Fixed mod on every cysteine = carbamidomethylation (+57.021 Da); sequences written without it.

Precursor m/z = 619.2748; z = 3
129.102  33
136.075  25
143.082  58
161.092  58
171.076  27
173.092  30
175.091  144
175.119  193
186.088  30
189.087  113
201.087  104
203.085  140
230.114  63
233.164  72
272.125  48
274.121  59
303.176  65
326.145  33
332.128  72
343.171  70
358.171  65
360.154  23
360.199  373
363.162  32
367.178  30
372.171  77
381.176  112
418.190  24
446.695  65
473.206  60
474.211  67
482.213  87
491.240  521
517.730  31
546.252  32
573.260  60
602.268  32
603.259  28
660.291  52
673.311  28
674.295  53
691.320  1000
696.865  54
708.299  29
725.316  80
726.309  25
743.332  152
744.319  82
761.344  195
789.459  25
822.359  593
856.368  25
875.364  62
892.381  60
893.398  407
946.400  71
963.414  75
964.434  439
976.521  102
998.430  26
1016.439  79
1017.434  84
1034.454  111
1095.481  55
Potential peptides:
* STTQQNTMAAMAEMGQR (confident)
Modified residues: none; Calculated mass: 1854.8023 Da; Bonds covered: 13 of 16; Source protein: Nitrogenase iron protein (nifH, Q0RAV4); Precursor neutral mass: 1854.803 Da
Labelled peaks:
m/z 143.082: internal AA
m/z 161.092: a2+
m/z 171.076: b2-H2O+
m/z 173.092: internal AE-CO
m/z 175.091: internal MA-CO
m/z 175.119: y1+
m/z 186.088: internal GQ
m/z 189.087: b2+
m/z 201.087: internal AE
m/z 203.085: internal MA
m/z 230.114: internal TQ
m/z 272.125: b3-H2O+
m/z 274.121: internal MAA
m/z 303.176: y2+
m/z 332.128: internal MAE
m/z 343.171: y3-NH3+
m/z 358.171: internal TQQ
m/z 360.199: y3+
m/z 418.190: b4+
m/z 474.211: y4-NH3+
m/z 491.240: y4+
m/z 546.252: b5+
m/z 602.268: y5-H2O+
m/z 603.259: y5-NH3+
m/z 660.291: b6+
m/z 673.311: y6-H2O+
m/z 674.295: y6-NH3+
m/z 691.320: y6+
m/z 743.332: b7-H2O+
m/z 744.319: b7-NH3+
m/z 761.344: b7+
m/z 822.359: y7+
m/z 875.364: b8-NH3+
m/z 892.381: b8+
m/z 893.398: y8+
m/z 946.400: b9-NH3+
m/z 963.414: b9+
m/z 964.434: y9+
m/z 1016.439: b10-H2O+
m/z 1017.434: b10-NH3+
m/z 1034.454: b10+
m/z 1095.481: y10+

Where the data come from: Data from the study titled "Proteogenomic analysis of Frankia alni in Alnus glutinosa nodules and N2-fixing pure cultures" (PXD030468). Sample species: Frankia alni. Sample details: strain: ACN14a. Protease: trypsin. Tandem mass spectra were obtained on Q Exactive HF.